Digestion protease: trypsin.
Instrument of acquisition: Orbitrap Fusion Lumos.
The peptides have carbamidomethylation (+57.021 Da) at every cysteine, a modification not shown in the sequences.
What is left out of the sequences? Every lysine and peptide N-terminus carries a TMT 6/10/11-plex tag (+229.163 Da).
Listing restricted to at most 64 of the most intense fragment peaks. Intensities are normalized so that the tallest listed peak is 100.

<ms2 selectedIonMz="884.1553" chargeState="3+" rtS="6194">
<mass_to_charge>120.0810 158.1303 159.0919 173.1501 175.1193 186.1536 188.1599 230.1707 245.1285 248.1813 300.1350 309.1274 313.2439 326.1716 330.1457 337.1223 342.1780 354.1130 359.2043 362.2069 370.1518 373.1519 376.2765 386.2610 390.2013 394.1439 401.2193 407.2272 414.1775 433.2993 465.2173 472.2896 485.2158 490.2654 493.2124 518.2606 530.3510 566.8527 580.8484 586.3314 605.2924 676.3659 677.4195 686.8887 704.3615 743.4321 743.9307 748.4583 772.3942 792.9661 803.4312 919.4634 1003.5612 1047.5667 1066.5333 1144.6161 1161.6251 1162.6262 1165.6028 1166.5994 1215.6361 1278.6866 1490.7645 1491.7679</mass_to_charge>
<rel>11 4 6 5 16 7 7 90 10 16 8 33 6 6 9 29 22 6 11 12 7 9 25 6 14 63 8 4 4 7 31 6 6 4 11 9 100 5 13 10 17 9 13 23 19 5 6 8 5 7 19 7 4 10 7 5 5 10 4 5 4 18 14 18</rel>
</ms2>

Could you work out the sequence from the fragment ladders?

Precursor: m/z 884.1553; charge: 3+; neutral mass: 2649.444 Da.

y ions read from the C-terminal end; the starting point is water plus a proton (19.018):
y1 175.1193: +156.1015 = R
y3 359.2043: +184.0850 = perhaps P + S (order unknown)
y4 472.2896: +113.0853 = L/I
y5 586.3314: +114.0418 = N
y ion 772.3942: +186.0628 = perhaps W, or A + D, or E + G (order unknown)
y ion 919.4634: +147.0692 = F
y ion 1066.5333: +147.0699 = F
y ion 1165.6028: +99.0695 = V
y ion 1278.6866: +113.0838 = L/I
y ion 1490.7645: +212.0779 = perhaps D + P (order unknown)
Spacing between the final y ion and MH+: 1159.69 = unidentified residues

We read the b series from the N-terminus, starting from a proton (1.007):
b1 390.2013: +389.1940 = C(+57.02) with the terminal +229.16
b2 518.2606: +128.0593 = Q
b3 605.2924: +87.0318 = S
b4 704.3615: +99.0691 = V
b5 803.4312: +99.0697 = V

From b 803.4312, y 1490.7645 and the neutral mass: 357.26 = K(+229.16)

That gives CQSVVK[212.0779]LVFF[186.0628]NL[184.0850]R; these steps do not settle the rest. L is written for L/I.

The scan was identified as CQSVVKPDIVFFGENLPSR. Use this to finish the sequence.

Gap 212.0779 -> PD (212.080)
Gap 186.0628 -> GE (186.064)
Gap 184.0850 -> PS (184.085)
Whole peptide: calculated 2649.435 Da, measured 2649.444.

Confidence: 99%
Ion assignments:
ion	m/z
cleaved tag	230.1707
b8++	686.8887
y3-NH3+	342.1780
b4+	704.3615
b5+	803.4312
y13+ M+1	1491.7679
y11+	1278.6866
b3+	605.2924
y1+	175.1193
y13+	1490.7645
b1+	390.2013
b6++	580.8484
a1+	362.2069
y3+	359.2043
Imm-F	120.0810
y5+	586.3314
a4+	676.3659
b2+	518.2606
b10++	792.9661
y8+	919.4634
y9+	1066.5333
b9++ M+1	743.9307
int. PDI	326.1716
y4+	472.2896
y10+ M+1	1166.5994
y7+	772.3942
b9++	743.4321
y10+	1165.6028
a2+	490.2654